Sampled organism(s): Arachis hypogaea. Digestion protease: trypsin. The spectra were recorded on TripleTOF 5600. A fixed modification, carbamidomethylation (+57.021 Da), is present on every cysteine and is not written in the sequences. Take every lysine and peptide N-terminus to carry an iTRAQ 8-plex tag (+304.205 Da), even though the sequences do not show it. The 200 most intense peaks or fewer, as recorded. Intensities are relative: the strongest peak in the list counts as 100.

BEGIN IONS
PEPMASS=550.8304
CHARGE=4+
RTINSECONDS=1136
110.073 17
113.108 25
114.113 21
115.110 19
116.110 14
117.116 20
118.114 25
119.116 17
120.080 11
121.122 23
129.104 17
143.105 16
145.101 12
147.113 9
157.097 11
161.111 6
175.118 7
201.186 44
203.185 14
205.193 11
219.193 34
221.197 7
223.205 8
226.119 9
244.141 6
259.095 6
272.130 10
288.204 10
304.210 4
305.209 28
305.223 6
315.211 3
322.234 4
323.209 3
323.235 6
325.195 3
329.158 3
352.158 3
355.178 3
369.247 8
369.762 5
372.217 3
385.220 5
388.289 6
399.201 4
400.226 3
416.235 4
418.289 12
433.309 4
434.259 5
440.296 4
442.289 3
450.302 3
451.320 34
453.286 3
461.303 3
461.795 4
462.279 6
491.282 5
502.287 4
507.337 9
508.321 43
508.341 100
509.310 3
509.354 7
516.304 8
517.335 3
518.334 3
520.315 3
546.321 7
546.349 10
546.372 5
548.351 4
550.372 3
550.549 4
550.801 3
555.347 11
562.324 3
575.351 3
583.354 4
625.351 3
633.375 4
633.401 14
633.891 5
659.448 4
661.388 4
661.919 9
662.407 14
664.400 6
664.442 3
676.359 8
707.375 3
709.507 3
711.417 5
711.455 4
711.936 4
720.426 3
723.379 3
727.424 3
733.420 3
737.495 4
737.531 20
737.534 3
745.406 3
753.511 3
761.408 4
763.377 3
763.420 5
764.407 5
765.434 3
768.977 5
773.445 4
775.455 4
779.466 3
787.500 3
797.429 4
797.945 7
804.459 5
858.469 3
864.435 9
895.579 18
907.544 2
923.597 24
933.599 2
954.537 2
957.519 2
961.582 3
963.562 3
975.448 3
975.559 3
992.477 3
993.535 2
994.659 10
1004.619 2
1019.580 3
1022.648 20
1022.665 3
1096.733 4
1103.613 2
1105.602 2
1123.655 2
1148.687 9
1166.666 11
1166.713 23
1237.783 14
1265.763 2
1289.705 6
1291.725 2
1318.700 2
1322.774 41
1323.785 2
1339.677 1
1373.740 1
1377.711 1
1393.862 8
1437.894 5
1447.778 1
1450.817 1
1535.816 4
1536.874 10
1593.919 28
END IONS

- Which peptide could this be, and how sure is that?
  {"KWVSGVGVDGVGK": "secure"}

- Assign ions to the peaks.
  451.32 is y1 +K, 508.34 is y2 +G, 304.21 is y3++ +V, 664.44 is y4 +G, 779.47 is y5 +D, 546.32 is y9++, 923.60 is b2 +KW, 1022.65 is b3 +V, 555.35 is b4++ +S, 1166.71 is b5 +G, 1265.76 is b6 +V, 633.40 is b6++, 1536.87 is b9 +GVD, 1593.92 is b10 +G, 433.31 is y1-H2O, 453.29 is b2-H2O++, 546.35 is b4-H2O++, 1148.69 is b5-H2O, 575.35 is b5-NH3++, 709.51 is a1, 994.66 is a3, 1237.78 is a6, 113.11 is tag reporter, 114.11 is tag reporter, 115.11 is tag reporter, 116.11 is tag reporter, 117.12 is tag reporter, 118.11 is tag reporter, 119.12 is tag reporter, 121.12 is tag reporter

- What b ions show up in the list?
  b2, b3, b4, b5, b6, b9 and b10.

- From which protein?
  Ribulose bisphosphate carboxylase/oxygenase activase, chloroplastic (Ahy_B07g087748, A0A444YCV9), residues 400 to 412.

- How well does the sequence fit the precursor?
  From the calculated m/z, 550.8359, an error of -9.9 ppm follows.